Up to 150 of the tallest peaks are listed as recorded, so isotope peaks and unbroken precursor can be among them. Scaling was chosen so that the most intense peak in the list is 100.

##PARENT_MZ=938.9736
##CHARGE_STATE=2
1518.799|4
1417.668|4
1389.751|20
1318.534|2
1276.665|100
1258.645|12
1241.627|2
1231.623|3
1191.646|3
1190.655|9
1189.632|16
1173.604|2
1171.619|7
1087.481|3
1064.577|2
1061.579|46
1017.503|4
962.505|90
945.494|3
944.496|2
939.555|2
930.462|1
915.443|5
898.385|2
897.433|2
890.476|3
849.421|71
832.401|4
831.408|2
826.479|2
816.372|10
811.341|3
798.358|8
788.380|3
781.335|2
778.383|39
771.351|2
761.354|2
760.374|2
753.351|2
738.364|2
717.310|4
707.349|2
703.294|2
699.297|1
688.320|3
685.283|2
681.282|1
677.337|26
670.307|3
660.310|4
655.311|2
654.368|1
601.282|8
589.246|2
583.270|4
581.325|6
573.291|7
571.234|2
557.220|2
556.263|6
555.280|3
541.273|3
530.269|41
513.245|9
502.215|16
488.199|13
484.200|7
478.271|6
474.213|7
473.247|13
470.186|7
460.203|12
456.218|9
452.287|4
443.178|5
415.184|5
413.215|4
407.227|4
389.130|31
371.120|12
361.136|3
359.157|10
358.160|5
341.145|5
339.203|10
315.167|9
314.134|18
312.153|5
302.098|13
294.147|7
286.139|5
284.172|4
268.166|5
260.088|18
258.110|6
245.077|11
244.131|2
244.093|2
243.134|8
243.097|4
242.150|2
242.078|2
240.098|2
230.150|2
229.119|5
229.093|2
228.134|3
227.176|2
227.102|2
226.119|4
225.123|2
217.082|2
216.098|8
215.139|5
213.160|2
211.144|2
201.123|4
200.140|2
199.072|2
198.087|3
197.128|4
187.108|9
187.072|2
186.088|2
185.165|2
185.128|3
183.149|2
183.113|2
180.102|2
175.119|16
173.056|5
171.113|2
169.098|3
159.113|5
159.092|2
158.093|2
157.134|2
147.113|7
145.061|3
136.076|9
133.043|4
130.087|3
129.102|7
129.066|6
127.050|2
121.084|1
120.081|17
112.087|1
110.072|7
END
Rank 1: VSGDEISQVIATFGPSNR [high]
Modified residues: none
Molecular formula: C80H129N23O29
Calculated mass: 1875.9327 Da
Error: -0.0 ppm
Backbone bonds with an ion: 14 of 17
Interpreted peaks: 112.087 [Imm-R-NH3]; 120.081 [Imm-F]; 121.084 [Imm-F isotope]; 127.050 [int. SG-H2O]; 145.061 [int. SG]; 157.134 [int. IA-CO]; 158.093 [y1-NH3]; 159.113 [a2]; 169.098 [b2-H2O]; 173.056 [int. GD]; 175.119 [y1]; 183.113 [int. IS-H2O]; 185.128 [int. IA]; 185.165 [int. VI-CO]; 187.108 [b2]; 198.087 [int. SQ-H2O]; 200.140 [int. QV-CO]; 201.123 [int. IS]; 213.160 [int. VI]; 215.139 [int. EI-CO]; 216.098 [int. SQ]; 217.082 [int. DE-CO]; 225.123 [int. EI-H2O]; 226.119 [b3-H2O]; 228.134 [int. QV]; 242.078 [int. SGD-H2O]; 243.134 [int. EI]; 244.131 [b3]; 245.077 [int. DE]; 260.088 [int. SGD]; 302.098 [int. GDE]; 315.167 [int. SQV]; 341.145 [b4-H2O]; 358.160 [int. DEI]; 359.157 [b4]; 389.130 [int. SGDE]; 415.184 [int. GDEI]; 456.218 [y4-NH3]; 460.203 [a5]; 470.186 [b5-H2O]; 473.247 [y4]; 488.199 [b5]; 513.245 [y5-NH3]; 530.269 [y5]; 573.291 [a6]; 583.270 [b6-H2O]; 601.282 [b6]; 660.310 [y6-NH3]; 670.307 [b7-H2O]; 677.337 [y6]; 688.320 [b7]; 760.374 [y7-H2O]; 761.354 [y7-NH3]; 778.383 [y7]; 788.380 [a8]; 798.358 [b8-H2O]; 816.372 [b8]; 831.408 [y8-H2O]; 832.401 [y8-NH3]; 849.421 [y8]; 897.433 [b9-H2O]; 915.443 [b9]; 930.462 [precursor-NH3 2+]; 944.496 [y9-H2O]; 962.505 [y9]; 1061.579 [y10]; 1171.619 [y11-H2O]; 1189.632 [y11]; 1258.645 [y12-H2O]; 1276.665 [y12]; 1389.751 [y13]; 1518.799 [y14]

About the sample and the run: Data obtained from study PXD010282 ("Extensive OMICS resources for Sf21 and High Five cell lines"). Species listed for the study: Spodoptera frugiperda and Trichoplusia ni. The sample: strain: Sf21; material: cells; extract: tryptic peptides, high pH reversed-phase prefractionated; method: MaxQuant Andromeda peak list, HCD FTMS. The enzyme used for digestion was trypsin. Peaks come from MaxQuant's processed lists, in which most multiply charged fragments are given as 1+.